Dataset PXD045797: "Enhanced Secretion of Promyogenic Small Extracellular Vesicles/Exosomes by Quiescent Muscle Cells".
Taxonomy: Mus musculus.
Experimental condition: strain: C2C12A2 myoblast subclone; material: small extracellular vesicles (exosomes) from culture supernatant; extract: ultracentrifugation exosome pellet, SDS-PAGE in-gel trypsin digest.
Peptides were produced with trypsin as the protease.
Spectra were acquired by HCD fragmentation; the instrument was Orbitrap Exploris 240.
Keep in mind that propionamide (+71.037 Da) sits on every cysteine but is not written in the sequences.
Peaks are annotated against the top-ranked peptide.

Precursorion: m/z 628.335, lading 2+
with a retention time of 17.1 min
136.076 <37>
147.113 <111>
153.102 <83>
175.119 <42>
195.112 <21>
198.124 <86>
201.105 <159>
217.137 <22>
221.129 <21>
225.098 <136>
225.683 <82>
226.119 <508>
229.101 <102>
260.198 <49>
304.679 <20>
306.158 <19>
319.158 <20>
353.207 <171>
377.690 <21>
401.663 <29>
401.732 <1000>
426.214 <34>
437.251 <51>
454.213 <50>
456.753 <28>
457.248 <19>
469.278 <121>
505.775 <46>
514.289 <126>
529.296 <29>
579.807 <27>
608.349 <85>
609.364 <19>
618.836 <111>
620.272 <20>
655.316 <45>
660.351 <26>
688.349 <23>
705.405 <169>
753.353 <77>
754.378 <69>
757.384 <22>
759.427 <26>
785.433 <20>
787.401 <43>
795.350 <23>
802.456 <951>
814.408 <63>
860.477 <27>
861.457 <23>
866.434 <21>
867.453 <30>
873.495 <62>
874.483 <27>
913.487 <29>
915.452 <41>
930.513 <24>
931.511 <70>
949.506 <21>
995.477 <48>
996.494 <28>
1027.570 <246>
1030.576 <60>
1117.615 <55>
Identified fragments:
  175.119 y1
  195.112 internal-PP
  198.124 internal-PQ-CO
  201.105 a2
  226.119 internal-PQ
  229.101 b2
  304.679 y6++
  353.207 y7++
  401.732 y8++
  426.214 a4
  454.213 b4
  457.248 y9-NH3++
  505.775 y10-NH3++
  514.289 y10++
  579.807 y11++
  608.349 y6
  705.405 y7
  785.433 y8-NH3
  802.456 y8
  913.487 y9-NH3
  930.513 y9
  1027.570 y10
Proposed sequence: PMPQPPPAAPPR, 0.99
PTMs: none; Molecular formula: C57H90N16O14S; Monoisotopic mass: 1254.6543 Da; Matched intensity: 67%; Taxon: Mus musculus; Precursor neutral mass: 1254.655 Da